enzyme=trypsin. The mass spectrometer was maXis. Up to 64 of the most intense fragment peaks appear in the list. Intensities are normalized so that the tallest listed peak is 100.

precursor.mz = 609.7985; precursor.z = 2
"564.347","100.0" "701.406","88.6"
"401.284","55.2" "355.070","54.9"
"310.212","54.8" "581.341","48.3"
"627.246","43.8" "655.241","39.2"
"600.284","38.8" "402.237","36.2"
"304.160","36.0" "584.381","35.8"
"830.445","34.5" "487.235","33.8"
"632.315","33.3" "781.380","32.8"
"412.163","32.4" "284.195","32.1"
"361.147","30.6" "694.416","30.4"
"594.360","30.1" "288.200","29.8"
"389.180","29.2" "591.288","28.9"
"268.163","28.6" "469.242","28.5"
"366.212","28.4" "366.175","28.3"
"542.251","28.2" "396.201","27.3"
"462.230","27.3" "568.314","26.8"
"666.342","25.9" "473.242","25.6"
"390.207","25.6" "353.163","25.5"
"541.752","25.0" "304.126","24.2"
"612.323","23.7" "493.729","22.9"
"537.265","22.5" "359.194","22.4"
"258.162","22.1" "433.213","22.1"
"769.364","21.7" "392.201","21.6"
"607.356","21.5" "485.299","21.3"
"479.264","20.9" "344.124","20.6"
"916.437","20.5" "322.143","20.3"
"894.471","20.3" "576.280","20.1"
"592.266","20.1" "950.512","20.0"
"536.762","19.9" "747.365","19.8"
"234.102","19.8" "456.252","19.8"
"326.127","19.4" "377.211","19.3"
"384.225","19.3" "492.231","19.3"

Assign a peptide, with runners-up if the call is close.
(-17.03)-QNYEHYILR - 0.99

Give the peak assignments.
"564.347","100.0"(y4) "701.406","88.6"(y5)
"401.284","55.2"(y3) "355.070","54.9"(?)
"310.212","54.8"(?) "581.341","48.3"(?)
"627.246","43.8"(a5) "655.241","39.2"(b5)
"600.284","38.8"(?) "402.237","36.2"(?)
"304.160","36.0"(?) "584.381","35.8"(?)
"830.445","34.5"(y6) "487.235","33.8"(?)
"632.315","33.3"(?) "781.380","32.8"(?)
"412.163","32.4"(?) "284.195","32.1"(?)
"361.147","30.6"(a3) "694.416","30.4"(?)
"594.360","30.1"(?) "288.200","29.8"(y2)
"389.180","29.2"(?) "591.288","28.9"(?)
"268.163","28.6"(?) "469.242","28.5"(?)
"366.212","28.4"(?) "366.175","28.3"(?)
"542.251","28.2"(?) "396.201","27.3"(?)
"462.230","27.3"(?) "568.314","26.8"(?)
"666.342","25.9"(?) "473.242","25.6"(?)
"390.207","25.6"(?) "353.163","25.5"(?)
"541.752","25.0"(?) "304.126","24.2"(?)
"612.323","23.7"(?) "493.729","22.9"(?)
"537.265","22.5"(?) "359.194","22.4"(?)
"258.162","22.1"(?) "433.213","22.1"(?)
"769.364","21.7"(?) "392.201","21.6"(?)
"607.356","21.5"(?) "485.299","21.3"(?)
"479.264","20.9"(?) "344.124","20.6"(?)
"916.437","20.5"(?) "322.143","20.3"(?)
"894.471","20.3"(?) "576.280","20.1"(?)
"592.266","20.1"(?) "950.512","20.0"(?)
"536.762","19.9"(?) "747.365","19.8"(?)
"234.102","19.8"(?) "456.252","19.8"(?)
"326.127","19.4"(?) "377.211","19.3"(?)
"384.225","19.3"(?) "492.231","19.3"(?)

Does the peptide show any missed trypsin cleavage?
No missed sites.